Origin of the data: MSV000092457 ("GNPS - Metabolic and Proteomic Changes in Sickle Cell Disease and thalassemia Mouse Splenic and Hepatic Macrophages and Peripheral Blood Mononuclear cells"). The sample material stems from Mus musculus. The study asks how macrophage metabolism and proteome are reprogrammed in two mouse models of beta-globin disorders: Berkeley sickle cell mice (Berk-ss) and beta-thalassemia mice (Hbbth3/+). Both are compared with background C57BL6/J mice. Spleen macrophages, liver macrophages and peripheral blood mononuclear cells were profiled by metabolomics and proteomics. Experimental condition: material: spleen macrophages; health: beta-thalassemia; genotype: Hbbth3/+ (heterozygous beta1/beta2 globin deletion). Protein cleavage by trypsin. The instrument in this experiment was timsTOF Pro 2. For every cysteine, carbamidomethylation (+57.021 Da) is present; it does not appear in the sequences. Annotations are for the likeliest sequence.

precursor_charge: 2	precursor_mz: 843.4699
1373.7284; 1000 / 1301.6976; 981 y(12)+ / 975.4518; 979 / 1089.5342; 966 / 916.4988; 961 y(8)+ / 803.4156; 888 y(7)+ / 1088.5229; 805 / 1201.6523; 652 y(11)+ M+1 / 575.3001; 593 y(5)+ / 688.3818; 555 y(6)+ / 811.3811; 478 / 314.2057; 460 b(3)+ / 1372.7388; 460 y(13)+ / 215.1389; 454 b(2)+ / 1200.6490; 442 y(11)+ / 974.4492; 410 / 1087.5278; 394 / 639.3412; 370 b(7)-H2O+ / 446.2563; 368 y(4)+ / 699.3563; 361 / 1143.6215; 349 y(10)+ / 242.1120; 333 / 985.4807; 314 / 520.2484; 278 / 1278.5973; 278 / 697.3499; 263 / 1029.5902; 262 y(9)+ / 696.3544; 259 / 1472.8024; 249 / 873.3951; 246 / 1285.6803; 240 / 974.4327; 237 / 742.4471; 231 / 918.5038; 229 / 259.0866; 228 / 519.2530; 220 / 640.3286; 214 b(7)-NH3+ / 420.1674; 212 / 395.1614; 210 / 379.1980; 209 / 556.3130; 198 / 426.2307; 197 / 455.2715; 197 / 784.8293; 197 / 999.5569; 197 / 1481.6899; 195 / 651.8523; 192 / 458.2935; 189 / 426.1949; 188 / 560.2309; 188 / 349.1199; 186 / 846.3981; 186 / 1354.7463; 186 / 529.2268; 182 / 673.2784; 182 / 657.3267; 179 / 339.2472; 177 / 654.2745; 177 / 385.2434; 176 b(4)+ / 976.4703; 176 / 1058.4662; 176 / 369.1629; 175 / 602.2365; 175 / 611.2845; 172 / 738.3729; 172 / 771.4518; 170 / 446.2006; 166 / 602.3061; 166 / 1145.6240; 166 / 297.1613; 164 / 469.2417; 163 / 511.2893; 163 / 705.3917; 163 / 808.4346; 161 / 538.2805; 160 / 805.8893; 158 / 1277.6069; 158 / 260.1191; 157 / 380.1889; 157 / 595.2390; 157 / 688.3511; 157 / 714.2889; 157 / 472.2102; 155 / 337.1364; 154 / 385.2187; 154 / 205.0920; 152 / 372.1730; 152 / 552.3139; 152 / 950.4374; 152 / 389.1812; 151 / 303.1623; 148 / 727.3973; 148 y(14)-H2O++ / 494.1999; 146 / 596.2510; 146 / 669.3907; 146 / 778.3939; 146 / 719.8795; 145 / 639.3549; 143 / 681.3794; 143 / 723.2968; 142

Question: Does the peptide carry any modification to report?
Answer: No, none to report.

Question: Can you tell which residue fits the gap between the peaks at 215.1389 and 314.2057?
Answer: Observed difference: 99.0668. Matching residue: valine (V). Residue mass: 99.0684.

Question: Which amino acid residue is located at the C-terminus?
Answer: K, lysine.

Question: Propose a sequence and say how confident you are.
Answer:
- TLVATGNLLDLEEVAK (0.99)

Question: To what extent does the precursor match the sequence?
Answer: From the calculated m/z, 843.4696, an error of +0.3 ppm follows.

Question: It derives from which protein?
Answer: Low density lipoprotein receptor adapter protein 1 (Ldlrap1, Q8C142), residues 204 to 219.

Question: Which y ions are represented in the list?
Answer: y4, y5, y6, y7, y8, y9, y10, y11, y12 and y13.

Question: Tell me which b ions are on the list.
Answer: b2, b3 and b4.